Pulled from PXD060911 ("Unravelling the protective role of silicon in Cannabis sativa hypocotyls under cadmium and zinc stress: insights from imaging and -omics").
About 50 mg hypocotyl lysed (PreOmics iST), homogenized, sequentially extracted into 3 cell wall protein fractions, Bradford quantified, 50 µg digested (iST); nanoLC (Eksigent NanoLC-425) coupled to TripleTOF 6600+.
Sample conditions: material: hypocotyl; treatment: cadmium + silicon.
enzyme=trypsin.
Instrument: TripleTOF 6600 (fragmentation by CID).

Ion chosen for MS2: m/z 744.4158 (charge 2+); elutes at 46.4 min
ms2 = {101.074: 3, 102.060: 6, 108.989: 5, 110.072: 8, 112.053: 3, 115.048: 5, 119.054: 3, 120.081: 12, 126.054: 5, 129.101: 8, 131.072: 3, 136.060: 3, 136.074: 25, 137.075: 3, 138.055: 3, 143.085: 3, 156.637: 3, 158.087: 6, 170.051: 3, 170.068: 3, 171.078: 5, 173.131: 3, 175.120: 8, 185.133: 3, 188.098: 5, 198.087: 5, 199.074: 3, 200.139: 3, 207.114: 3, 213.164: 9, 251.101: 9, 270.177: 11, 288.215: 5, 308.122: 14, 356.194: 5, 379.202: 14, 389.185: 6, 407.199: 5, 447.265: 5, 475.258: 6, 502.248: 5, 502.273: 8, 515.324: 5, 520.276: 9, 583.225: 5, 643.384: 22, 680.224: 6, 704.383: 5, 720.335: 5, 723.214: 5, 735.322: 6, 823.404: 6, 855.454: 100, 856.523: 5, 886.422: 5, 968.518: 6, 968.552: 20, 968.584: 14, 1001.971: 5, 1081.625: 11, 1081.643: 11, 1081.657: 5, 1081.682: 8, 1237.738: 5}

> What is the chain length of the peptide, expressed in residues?
The peptide is 14 residues long.

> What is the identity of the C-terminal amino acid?
The residue is arginine (R).

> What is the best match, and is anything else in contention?
1. SYGVLIPDQGVALR (very high)

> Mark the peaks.
  136.074 immonium Y
  137.075 immonium Y isotope
  175.120 y1
  251.101 b2
  308.122 b3
  356.194 int. QGVA
  389.185 b4-18
  407.199 b4
  502.273 b5-18
  515.324 y5
  520.276 b5
  643.384 y6
  855.454 y8
  968.552 y9
  1081.643 y10
  1237.738 y12

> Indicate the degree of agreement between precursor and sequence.
m/z calculated: 744.4145. Resulting error: +1.8 ppm.